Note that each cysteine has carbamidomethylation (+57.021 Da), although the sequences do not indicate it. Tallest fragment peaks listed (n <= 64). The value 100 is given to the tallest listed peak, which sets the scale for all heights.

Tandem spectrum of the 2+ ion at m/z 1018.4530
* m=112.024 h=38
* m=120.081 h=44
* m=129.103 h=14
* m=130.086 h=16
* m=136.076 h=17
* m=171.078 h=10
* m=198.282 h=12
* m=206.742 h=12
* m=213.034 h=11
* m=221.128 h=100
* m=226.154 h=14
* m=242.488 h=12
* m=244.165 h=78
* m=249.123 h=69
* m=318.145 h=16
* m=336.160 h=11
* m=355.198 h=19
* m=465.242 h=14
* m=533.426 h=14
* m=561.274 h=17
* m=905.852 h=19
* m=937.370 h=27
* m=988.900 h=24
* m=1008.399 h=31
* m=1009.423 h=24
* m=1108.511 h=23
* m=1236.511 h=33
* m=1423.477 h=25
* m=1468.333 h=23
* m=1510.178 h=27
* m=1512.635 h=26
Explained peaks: 244.165 y2, 561.274 y5, 937.370 y8, 1008.399 y9, 1236.511 y11, 249.123 b2, 336.160 b3, 129.103 y1-H2O, 130.086 y1-NH3, 226.154 y2-H2O, 355.198 y3-H2O, 318.145 b3-H2O, 221.128 a2, 120.081 immonium F, 136.076 immonium Y
Best hit: TFSTSLYEVASECGMEPK
Confidence: 0.90
Modifications: only the fixed ones; Molecular formula: C87H134N20O32S2; Error: +0.0 ppm; Backbone bonds with an ion: 7 of 17; Order taken from the database: T1-F2, T4-Y7, E8-V9, S11-C13, G14-E16, P17-K18

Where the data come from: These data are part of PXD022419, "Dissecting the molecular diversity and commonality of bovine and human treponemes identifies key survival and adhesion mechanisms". Sample conditions: organism: Treponema pedis; material: cell pellet. The sample was digested using trypsin. The mass spectrometer used for acquisition was Q Exactive.